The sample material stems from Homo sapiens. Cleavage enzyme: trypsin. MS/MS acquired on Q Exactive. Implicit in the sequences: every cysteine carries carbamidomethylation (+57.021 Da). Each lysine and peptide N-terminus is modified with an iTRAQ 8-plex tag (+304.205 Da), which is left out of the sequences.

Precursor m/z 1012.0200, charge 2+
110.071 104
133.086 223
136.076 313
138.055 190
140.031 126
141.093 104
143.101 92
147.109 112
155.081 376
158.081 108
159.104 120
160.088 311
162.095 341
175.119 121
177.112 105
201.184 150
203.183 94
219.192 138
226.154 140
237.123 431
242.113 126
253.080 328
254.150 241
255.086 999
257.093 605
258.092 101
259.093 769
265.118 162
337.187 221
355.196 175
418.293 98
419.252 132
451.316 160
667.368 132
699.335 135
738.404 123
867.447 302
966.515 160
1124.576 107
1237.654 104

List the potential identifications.
NTFAEVTGLSPGVTYY
Certainty: almost certain, 99%

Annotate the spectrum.
136.076 [immonium Y], 419.252 [b1], 667.368 [b3], 699.335 [y6], 738.404 [b4], 867.447 [b5], 966.515 [b6], 1124.576 [b8], 1237.654 [b9]

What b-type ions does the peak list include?
b1, b3, b4, b5, b6, b8 and b9.

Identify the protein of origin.
Fibronectin (FN1, P02751), residues 959 to 974.

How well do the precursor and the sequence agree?
Error +0.1 ppm vs. calculated m/z 1012.0199.